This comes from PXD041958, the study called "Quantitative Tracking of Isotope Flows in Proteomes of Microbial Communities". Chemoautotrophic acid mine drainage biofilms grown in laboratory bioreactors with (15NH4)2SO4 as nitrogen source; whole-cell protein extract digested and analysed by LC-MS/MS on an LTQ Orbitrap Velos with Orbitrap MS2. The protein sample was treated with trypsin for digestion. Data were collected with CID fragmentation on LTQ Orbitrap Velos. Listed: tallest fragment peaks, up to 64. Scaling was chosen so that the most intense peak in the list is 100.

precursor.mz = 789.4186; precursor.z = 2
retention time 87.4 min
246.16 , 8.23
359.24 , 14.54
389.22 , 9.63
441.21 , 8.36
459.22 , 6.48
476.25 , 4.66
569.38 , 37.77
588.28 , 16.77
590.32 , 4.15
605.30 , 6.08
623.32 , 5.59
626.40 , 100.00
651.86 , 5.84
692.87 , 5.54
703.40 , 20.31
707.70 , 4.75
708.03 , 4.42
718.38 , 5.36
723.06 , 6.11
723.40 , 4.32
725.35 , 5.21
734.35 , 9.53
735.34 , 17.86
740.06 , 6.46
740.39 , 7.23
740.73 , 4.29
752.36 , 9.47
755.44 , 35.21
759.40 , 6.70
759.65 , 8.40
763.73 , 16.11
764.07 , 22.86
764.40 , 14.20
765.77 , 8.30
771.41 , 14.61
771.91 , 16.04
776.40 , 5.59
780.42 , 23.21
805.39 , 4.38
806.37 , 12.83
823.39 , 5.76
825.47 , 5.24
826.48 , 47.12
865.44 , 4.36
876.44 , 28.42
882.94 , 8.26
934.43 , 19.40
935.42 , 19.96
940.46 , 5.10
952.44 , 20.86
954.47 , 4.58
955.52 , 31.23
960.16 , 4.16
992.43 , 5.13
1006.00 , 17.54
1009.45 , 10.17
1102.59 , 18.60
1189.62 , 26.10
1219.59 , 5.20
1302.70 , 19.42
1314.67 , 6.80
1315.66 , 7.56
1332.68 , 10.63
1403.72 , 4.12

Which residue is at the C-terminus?
Arginine, R.

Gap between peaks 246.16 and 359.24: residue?
The residue mass of leucine or isoleucine (L/I) is 113.08, which matches the gap of 113.08.

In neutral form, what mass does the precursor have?
With 1.00728 as the proton mass, (m/z − 1.00728) × 2 = 1576.823 Da.

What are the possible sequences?
1) QFLSFEAEGPLLAR [confident, 99%]

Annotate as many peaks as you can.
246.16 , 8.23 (y(2))
359.24 , 14.54 (y(3))
389.22 , 9.63 (b(3))
441.21 , 8.36 (none)
459.22 , 6.48 (b(4)-NH3)
476.25 , 4.66 (b(4))
569.38 , 37.77 (y(5))
588.28 , 16.77 (none)
590.32 , 4.15 (none)
605.30 , 6.08 (b(5)-H2O)
623.32 , 5.59 (b(5))
626.40 , 100.00 (y(6))
651.86 , 5.84 (y(12)++)
692.87 , 5.54 (none)
703.40 , 20.31 (none)
707.70 , 4.75 (none)
708.03 , 4.42 (none)
718.38 , 5.36 (none)
723.06 , 6.11 (none)
723.40 , 4.32 (none)
725.35 , 5.21 (none)
734.35 , 9.53 (b(6)-H2O)
735.34 , 17.86 (b(6)-NH3)
740.06 , 6.46 (none)
740.39 , 7.23 (none)
740.73 , 4.29 (none)
752.36 , 9.47 (b(6))
755.44 , 35.21 (y(7))
759.40 , 6.70 (none)
759.65 , 8.40 (none)
763.73 , 16.11 (none)
764.07 , 22.86 (none)
764.40 , 14.20 (none)
765.77 , 8.30 (none)
771.41 , 14.61 (none)
771.91 , 16.04 (none)
776.40 , 5.59 (none)
780.42 , 23.21 (precursor-H2O++)
805.39 , 4.38 (b(7)-H2O)
806.37 , 12.83 (b(7)-NH3)
823.39 , 5.76 (b(7))
825.47 , 5.24 (none)
826.48 , 47.12 (y(8))
865.44 , 4.36 (none)
876.44 , 28.42 (none)
882.94 , 8.26 (none)
934.43 , 19.40 (b(8)-H2O)
935.42 , 19.96 (b(8)-NH3)
940.46 , 5.10 (none)
952.44 , 20.86 (b(8))
954.47 , 4.58 (none)
955.52 , 31.23 (y(9))
960.16 , 4.16 (none)
992.43 , 5.13 (b(9)-NH3)
1006.00 , 17.54 (none)
1009.45 , 10.17 (b(9))
1102.59 , 18.60 (y(10))
1189.62 , 26.10 (y(11))
1219.59 , 5.20 (b(11))
1302.70 , 19.42 (y(12))
1314.67 , 6.80 (b(12)-H2O)
1315.66 , 7.56 (b(12)-NH3)
1332.68 , 10.63 (b(12))
1403.72 , 4.12 (b(13))

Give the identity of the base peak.
m/z 626.40 = y(6); the last 6 residues (GPLLAR), charge 1+.